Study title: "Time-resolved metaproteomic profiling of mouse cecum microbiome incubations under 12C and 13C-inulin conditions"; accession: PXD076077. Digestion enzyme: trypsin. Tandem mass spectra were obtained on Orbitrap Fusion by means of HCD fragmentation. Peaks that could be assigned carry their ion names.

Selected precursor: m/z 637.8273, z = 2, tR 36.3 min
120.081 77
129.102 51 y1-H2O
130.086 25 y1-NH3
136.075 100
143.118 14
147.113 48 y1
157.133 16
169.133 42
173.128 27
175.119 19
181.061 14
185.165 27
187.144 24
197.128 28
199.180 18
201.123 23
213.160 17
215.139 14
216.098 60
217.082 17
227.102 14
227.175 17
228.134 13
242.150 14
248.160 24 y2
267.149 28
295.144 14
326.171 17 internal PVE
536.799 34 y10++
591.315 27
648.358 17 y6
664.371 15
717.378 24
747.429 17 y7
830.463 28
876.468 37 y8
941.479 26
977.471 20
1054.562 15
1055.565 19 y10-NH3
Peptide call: DSPVEVTLADTK (almost certain, 99%)
Elemental formula: C54H91N13O22 | Intensity explained: 27% | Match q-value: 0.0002